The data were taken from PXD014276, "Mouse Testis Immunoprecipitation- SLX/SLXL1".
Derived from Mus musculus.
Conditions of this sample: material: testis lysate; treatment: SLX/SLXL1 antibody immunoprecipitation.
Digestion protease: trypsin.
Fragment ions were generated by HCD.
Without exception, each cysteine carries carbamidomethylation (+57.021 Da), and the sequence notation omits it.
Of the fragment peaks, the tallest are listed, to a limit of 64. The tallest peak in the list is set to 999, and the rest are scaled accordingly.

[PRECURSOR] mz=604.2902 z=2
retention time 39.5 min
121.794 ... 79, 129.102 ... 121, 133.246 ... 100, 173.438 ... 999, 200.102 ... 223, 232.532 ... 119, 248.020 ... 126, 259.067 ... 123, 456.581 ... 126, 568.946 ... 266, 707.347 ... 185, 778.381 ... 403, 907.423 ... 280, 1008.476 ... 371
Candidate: AQTEAEQFQR
Est. probability: 90%
Modified residues: none
Monoisotopic mass: 1206.5629 Da
Precursor error: +2.4 ppm
Share of listed intensity explained: 42%
Cleavages seen: 4 of 9
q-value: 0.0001
Source protein: Coiled-coil domain containing 185 (Ccdc185, Q3V118)
Taxon: Mus musculus
Neutral mass: 1206.566 Da
Residues the ladder does not order: A1-Q2, E6-R10
Identified fragments:
mz,ion
200.102,b2
707.347,y5
778.381,y6
907.423,y7
1008.476,y8